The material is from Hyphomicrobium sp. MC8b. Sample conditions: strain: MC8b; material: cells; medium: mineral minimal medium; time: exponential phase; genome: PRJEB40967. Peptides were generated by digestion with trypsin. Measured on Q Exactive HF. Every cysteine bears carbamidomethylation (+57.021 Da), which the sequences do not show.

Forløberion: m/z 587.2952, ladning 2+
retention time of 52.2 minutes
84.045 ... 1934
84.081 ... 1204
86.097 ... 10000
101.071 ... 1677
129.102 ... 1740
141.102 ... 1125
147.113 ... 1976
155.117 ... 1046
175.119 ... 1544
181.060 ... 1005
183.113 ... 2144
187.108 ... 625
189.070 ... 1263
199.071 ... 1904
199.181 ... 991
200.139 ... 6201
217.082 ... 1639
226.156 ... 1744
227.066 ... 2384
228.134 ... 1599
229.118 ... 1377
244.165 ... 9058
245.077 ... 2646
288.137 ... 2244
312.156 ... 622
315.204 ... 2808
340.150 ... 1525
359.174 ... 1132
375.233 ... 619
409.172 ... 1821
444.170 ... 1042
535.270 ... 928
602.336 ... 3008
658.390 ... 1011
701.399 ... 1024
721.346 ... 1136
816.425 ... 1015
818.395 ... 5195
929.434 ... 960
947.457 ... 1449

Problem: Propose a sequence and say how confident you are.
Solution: NIQPWCISR
Confidence in the match: very high, 99%

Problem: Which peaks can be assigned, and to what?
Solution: immonium Q-NH3 at 84.05, immonium L/I at 86.10, immonium Q at 101.07, y1 at 175.12, a2 at 200.14, b2 at 228.13, y3 at 375.23, PWC internal at 444.17, y4 at 535.27, y5 at 721.35, y6 at 818.40, y7-NH3 at 929.43

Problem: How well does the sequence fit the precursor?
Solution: Error in ppm: -0.2 (calculated m/z 587.2953).